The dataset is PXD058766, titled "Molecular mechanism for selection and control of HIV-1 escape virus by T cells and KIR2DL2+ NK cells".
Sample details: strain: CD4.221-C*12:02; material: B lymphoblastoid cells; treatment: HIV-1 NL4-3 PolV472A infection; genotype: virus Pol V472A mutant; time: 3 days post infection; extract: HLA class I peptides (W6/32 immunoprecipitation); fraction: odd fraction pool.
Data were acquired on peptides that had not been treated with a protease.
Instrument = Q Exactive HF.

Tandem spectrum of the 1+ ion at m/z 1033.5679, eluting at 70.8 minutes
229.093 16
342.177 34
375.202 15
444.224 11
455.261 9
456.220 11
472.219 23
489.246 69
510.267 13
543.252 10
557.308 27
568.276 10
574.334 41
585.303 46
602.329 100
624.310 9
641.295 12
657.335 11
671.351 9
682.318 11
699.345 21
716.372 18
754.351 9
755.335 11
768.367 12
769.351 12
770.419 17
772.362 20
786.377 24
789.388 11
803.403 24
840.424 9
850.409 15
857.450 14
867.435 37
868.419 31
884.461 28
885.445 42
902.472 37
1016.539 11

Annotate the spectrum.
229.093: int NN
342.177: int INN
375.202: b3
455.261: int INNI
456.220: int NNIN
472.219: b4-NH3
489.246: b4
574.334: a5
585.303: b5-NH3
602.329: b5
699.345: b6-NH3
716.372: b6
786.377: b7-NH3
803.403: b7
884.461: b8-H2O
885.445: b8-NH3
902.472: b8
1016.539: prec-NH3

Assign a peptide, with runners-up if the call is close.
FINNINSVL
Chance of being right: 99%

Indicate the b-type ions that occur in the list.
b3, b4, b5, b6, b7 and b8.